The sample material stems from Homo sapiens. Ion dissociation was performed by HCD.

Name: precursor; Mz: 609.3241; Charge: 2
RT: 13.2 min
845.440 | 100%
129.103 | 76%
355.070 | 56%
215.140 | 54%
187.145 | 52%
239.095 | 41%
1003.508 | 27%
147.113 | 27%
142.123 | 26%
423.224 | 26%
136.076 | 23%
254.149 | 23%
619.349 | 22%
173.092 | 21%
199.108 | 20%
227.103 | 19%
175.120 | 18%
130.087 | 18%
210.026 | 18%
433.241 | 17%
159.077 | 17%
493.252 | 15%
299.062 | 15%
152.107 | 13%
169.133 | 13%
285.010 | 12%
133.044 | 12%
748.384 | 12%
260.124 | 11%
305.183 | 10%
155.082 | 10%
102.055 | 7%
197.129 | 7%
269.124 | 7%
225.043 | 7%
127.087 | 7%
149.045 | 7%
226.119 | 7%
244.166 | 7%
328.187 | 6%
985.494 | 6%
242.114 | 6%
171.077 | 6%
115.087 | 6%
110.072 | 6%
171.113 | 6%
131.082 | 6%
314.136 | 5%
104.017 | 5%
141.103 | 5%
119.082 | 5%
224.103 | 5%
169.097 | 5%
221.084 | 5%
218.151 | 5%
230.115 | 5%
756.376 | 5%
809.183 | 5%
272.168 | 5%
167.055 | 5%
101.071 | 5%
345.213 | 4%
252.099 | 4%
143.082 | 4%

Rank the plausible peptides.
LTGTPESVQSAK
Confidence: confident, 99%
Not ruled out: none in contention

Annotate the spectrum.
m/z 147.113: y1
m/z 218.151: y2
m/z 305.183: y3
m/z 433.241: y4
m/z 619.349: y6
m/z 748.384: y7
m/z 845.440: y8
m/z 423.224: y8²⁺
m/z 1003.508: y10
m/z 215.140: b2
m/z 129.103: y1-H2O
m/z 130.087: y1-NH3
m/z 985.494: y10-H2O
m/z 493.252: y10-H2O²⁺
m/z 197.129: b2-H2O
m/z 254.149: b3-H2O
m/z 187.145: a2
m/z 244.166: a3
m/z 131.082: int. TG-CO
m/z 159.077: int. TG
m/z 171.113: int. TP-CO
m/z 199.108: int. TP
m/z 227.103: int. PE
m/z 242.114: int. TGT-H2O
m/z 260.124: int. TGT
m/z 314.136: int. PES
m/z 101.071: imm Q
m/z 102.055: imm E

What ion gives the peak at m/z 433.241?
m/z 433.241 is y4: the last 4 residues (QSAK), charge 1+.

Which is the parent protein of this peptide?
Far upstream element-binding protein 1 (FUBP1, Q96AE4), residues 150 to 161.

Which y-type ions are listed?
y1, y2, y3, y4, y6, y7, y8 and y10.